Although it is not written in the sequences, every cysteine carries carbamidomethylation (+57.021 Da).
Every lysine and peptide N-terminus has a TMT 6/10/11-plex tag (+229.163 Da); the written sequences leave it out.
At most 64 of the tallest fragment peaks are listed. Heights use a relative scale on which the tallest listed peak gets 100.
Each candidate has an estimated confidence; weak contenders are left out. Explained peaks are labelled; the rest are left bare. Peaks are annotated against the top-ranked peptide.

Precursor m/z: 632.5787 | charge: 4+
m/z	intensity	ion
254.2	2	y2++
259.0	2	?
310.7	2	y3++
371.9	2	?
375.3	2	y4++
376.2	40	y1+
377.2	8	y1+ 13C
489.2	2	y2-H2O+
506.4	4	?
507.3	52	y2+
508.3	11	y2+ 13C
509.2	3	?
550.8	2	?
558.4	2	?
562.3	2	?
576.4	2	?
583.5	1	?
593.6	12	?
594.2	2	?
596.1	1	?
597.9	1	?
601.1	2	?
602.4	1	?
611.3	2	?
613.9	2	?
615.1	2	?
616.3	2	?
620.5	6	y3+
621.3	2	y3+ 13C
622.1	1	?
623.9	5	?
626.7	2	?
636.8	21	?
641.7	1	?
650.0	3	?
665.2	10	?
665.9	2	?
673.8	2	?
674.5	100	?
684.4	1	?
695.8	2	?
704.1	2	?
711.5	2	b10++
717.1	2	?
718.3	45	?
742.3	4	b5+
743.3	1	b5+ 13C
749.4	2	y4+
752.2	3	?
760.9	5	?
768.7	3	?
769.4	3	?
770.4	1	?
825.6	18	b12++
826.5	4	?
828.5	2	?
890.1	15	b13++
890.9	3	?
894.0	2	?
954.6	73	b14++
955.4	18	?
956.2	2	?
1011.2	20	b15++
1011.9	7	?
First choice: QEAAIMDYNRDIEEIMK (confident)
Modifications: only the fixed ones; Molecular formula: C103[13C]8H181N25[15N]2O35S2; Precursor mass error: -0.3 ppm; Cleavages seen: 7 of 16; Species: Homo sapiens; Residues the ladder does not order: Q1-I5, M6-R10, D11-I12

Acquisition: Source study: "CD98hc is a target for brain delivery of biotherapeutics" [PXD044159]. The sample material stems from Homo sapiens. Proteolytic enzyme: trypsin. Data were collected with CID fragmentation on Orbitrap Fusion. Fragments were measured at unit resolution, so match them within 0.5 m/z.